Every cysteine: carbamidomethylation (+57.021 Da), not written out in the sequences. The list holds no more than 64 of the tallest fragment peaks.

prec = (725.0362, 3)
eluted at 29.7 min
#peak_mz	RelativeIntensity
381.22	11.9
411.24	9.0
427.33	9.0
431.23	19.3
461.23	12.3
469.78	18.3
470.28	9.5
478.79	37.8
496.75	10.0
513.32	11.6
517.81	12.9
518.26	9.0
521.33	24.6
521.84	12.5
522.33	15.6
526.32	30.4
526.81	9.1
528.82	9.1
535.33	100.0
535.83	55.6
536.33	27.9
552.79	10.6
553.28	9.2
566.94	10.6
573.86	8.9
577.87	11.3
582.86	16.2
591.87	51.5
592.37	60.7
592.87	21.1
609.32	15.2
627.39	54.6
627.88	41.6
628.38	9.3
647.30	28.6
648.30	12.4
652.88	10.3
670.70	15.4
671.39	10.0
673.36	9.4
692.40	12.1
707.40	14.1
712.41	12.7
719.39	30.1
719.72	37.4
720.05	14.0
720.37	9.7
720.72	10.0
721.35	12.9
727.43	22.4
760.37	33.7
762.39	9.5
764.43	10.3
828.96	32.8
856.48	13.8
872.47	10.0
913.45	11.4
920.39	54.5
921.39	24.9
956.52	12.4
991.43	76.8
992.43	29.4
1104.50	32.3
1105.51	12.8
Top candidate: GKKIDGQQTIIACIESHQF
Confidence in the match: near certain
Modified residues: only the fixed ones; Calculated mass: 2172.0997 Da; Precursor error: -6.0 ppm; Share of listed intensity explained: 53%; Backbone bonds with an ion: 10 of 18; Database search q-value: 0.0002; Protein's organism: Homo sapiens; Neutral mass: 2172.087 Da; Order not shown by the fragments: G1-I4, D5-Q7, Q8-T9, H17-F19
Fragment matches: 427.33 -> b4 | 431.23 -> y3 | 469.78 -> b9-H2O^2 | 478.79 -> b9^2 | 518.26 -> y4 | 526.32 -> b10-H2O^2 | 535.33 -> b10^2 | 552.79 -> y9^2 or b15^3 | 591.87 -> b11^2 | 609.32 -> y10^2 | 627.39 -> b12^2 | 647.30 -> y5 | 648.30 -> y5+i | 707.40 -> b13^2 | 719.39 -> prec-H2O^3 | 727.43 -> b7 | 760.37 -> y6 | 920.39 -> y7 | 921.39 -> y7+i | 956.52 -> b9 | 991.43 -> y8 | 992.43 -> y8+i | 1104.50 -> y9 | 1105.51 -> y9+i

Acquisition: Biological source: Homo sapiens. The sample: material: neural retina; clinical group: healthy (no visual impairment). The protease here was chymotrypsin. Measured on timsTOF Pro 2. The fragment scans are low resolution (about ±0.5 m/z).